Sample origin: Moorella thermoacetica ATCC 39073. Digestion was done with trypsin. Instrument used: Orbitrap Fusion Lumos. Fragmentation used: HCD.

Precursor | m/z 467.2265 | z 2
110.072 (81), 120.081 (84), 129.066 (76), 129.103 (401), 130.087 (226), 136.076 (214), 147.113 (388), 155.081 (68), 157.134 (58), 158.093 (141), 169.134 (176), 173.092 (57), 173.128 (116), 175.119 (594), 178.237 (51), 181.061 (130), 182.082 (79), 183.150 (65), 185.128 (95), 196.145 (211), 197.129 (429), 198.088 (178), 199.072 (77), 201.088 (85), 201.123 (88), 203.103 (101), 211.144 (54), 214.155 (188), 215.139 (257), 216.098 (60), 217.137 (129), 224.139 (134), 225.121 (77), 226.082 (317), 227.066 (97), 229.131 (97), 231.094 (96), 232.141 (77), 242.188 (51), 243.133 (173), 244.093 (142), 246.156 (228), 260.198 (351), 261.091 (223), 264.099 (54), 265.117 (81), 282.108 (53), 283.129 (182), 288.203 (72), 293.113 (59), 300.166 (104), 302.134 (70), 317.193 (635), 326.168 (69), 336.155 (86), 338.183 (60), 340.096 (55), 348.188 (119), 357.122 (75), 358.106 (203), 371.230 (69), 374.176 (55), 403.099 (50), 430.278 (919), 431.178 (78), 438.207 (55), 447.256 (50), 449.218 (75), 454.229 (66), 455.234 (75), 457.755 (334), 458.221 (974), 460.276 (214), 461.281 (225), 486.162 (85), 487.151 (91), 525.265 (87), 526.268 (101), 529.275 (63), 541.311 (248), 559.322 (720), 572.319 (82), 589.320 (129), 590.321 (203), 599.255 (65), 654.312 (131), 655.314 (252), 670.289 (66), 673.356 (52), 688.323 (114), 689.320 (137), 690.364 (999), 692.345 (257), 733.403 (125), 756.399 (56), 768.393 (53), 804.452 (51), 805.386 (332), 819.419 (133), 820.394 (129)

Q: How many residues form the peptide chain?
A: Residues: 8.

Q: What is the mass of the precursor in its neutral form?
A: M = (m/z − 1.00728) × 2 = 932.438 Da.

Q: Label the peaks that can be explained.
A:
175.119 y1
246.156 y2
317.193 y3
430.278 y4
559.322 y5
690.364 y6
805.386 y7
244.093 b2
158.093 y1-NH3
229.131 y2-NH3
300.166 y3-NH3
541.311 y5-H2O
226.082 b2-H2O
227.066 b2-NH3
357.122 b3-H2O
358.106 b3-NH3
486.162 b4-H2O
487.151 b4-NH3
599.255 b5-H2O
670.289 b6-H2O
216.098 a2
458.221 prec-H2O++
157.134 internal LA-CO
185.128 internal LA
215.139 internal EL-CO
243.133 internal EL
261.091 internal ME
374.176 internal MEL

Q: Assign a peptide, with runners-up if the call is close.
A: QDMELAAR - high

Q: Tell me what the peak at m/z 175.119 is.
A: Ion y1 is the peak at m/z 175.119: the last residue (R), charge 1+.

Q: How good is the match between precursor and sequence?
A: Theoretical m/z 467.2266; mass error -0.1 ppm.

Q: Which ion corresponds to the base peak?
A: m/z 690.364, ion y6, the last 6 residues (MELAAR), charge 1+.